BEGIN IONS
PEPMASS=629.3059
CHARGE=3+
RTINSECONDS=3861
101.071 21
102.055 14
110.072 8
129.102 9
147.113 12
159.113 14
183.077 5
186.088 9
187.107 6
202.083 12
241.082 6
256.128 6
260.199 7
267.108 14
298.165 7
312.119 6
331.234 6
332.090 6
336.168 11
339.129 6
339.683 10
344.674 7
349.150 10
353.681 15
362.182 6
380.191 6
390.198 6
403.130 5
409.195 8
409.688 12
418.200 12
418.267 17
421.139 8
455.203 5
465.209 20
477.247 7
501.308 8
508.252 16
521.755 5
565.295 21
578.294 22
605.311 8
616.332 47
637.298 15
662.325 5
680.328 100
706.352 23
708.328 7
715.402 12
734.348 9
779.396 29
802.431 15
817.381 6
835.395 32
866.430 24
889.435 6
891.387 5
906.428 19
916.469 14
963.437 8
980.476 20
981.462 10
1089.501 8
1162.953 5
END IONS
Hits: {"TPHEIQEANSVDM[Oxidation]SALK": "99%"}
Mods: oxidation on M13
Chemical formula: C78H128N22O30S
Mass error: +3.8 ppm
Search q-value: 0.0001
Protein: Cytochrome b-c1 complex subunit Rieske, mitochondrial (RIP1, P08067)
Organism: Saccharomyces cerevisiae
Residues whose order the peaks leave open: T1-H3
Fragment assignments:
147.113: y1
260.199: y2
331.234: y3
418.267: y4
565.295: y5
680.328: y6
779.396: y7
390.198: y7(2+)
866.430: y8
980.476: y9
336.168: b3
465.209: b4
578.294: b5
706.352: b6
353.681: b6(2+)
835.395: b7
418.200: b7(2+)
906.428: b8
129.102: y1-H2O
616.332: y6-CH4SO
662.325: y6-H2O
715.402: y7-CH4SO
802.431: y8-CH4SO
916.469: y9-CH4SO
963.437: y9-NH3
344.674: b6-H2O(2+)
817.381: b7-H2O
409.195: b7-H2O(2+)
409.688: b7-NH3(2+)
1089.501: b10-H2O
159.113: internal SV-CO
186.088: internal AN
187.107: internal SV
202.083: internal NS
267.108: internal HE
362.182: internal HEI-H2O
380.191: internal HEI
421.139: internal DM[Oxidation]SA
477.247: internal PHEI
508.252: internal HEIQ
734.348: internal PHEIQE
101.071: Imm-Q
102.055: Imm-E
110.072: Imm-H

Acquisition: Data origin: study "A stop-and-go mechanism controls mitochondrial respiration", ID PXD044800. The sample analysed here came from Saccharomyces cerevisiae. Recorded for this sample: material: mitochondria. The protein sample was treated with trypsin for digestion. Acquired on Orbitrap Exploris 480.